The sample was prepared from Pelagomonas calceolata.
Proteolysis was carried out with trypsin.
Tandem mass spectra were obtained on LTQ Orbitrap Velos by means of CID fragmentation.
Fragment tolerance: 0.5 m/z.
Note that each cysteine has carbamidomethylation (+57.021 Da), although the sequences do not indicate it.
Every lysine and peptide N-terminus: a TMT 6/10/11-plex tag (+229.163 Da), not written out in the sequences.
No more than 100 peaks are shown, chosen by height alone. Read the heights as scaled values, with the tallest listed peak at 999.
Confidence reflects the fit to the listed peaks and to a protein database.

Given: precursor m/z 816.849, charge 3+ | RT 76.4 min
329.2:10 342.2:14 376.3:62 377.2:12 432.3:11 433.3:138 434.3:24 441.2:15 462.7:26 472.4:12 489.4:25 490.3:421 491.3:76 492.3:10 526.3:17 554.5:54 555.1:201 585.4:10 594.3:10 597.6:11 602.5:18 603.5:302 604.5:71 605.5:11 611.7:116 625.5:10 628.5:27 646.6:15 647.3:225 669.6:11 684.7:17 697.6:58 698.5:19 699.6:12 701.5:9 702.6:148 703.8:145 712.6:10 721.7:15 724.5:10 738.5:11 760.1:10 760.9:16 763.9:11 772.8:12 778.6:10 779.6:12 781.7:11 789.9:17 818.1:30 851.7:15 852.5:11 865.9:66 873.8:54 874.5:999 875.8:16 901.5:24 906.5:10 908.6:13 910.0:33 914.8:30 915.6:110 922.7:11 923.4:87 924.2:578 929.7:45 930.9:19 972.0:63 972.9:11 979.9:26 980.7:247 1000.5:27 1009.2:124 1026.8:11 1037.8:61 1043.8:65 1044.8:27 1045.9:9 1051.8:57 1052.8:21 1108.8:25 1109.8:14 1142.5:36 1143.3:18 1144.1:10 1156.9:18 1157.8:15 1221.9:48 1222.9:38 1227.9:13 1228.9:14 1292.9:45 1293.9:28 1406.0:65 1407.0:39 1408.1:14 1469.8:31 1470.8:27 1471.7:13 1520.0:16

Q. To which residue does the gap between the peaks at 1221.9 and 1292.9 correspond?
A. The residue matching the gap of 71.0 is alanine (A), residue mass 71.0.

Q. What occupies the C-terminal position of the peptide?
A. Lysine (K)

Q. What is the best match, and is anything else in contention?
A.
* VGPTILLQGLAINNLVLGGK, near certain

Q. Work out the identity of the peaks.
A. 376.3 y1+ +K; 433.3 y2+ +G; 490.3 y3+ +G; 603.5 y4+ +L; 702.6 y5+ +V; 929.7 y7+ +NL; 1043.8 y8+ +N; 697.6 b5+; 1051.8 b8+ +LLQ; 1108.8 b9+ +G; 555.1 b9++; 1221.9 b10+ +L; 611.7 b10++; 1292.9 b11+ +A; 647.3 b11++; 1406.0 b12+ +I; 703.8 b12++; 874.5 b15++ +NNL; 914.8 b16-H2O++; 923.4 b7+ or b16++; 377.2 y1+ isotope; 434.3 y2+ isotope; 491.3 y3+ isotope; 604.5 y4+ isotope; 698.5 b5+ isotope; 930.9 y7+ isotope; 1044.8 y8+ isotope; 1052.8 b8+ isotope; 1109.8 b9+ isotope; 1222.9 b10+ isotope; 1293.9 b11+ isotope; 1407.0 b12+ isotope